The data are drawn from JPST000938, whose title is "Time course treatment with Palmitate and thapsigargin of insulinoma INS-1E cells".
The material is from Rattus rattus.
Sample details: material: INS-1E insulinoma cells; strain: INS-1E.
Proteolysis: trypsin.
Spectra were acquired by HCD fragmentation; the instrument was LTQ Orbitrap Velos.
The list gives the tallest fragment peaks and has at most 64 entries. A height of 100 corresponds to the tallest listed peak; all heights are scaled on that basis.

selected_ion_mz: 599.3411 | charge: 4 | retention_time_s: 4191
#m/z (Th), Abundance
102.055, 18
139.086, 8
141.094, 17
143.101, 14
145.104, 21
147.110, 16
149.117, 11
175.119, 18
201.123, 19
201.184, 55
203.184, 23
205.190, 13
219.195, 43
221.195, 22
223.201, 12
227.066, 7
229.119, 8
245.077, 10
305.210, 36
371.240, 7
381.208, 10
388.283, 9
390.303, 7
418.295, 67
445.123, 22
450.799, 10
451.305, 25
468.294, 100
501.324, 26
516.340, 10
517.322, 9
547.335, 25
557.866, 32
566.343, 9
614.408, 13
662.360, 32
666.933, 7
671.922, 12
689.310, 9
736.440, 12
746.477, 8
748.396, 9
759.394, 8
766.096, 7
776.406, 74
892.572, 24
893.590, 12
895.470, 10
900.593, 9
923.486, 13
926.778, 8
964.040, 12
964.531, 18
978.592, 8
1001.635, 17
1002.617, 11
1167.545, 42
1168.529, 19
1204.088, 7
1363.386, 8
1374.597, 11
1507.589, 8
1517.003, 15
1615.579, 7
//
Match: [iTRAQ8plex]-IEDNFEDIITK[iTRAQ8plex]PPVR
Match confidence: 99%
Modified residues: an iTRAQ 8-plex tag on the N-terminus and an iTRAQ 8-plex tag on K11 | Monoisotopic mass: 2393.3416 Da | Error: -2.6 ppm | Intensity explained: 57% | Source protein: Cytoplasmic dynein 1 light intermediate chain 1 (Dync1li1, Q9QXU8) | Position in protein: 345-359 | Measured neutral mass: 2393.335 Da
Marked peaks: {"102.06": "imm E", "175.12": "y1", "201.12": "int. DI-CO", "227.07": "int. ED-H2O", "229.12": "int. DI", "245.08": "int. ED", "305.21": "cleaved tag", "371.24": "y3", "390.30": "a1", "418.30": "b1", "450.80": "y5 2+", "468.29": "y4", "501.32": "y6 2+", "547.34": "b2", "557.87": "y7 2+", "614.41": "y8 2+", "662.36": "b3", "671.92": "y9 2+", "736.44": "y10 2+", "759.39": "b4-NH3", "776.41": "b4", "895.47": "a5", "900.59": "y5", "923.49": "b5", "964.04": "b11 2+", "964.53": "b11 2+ isotope", "1001.64": "y6", "1167.55": "b7", "1168.53": "b7 isotope"}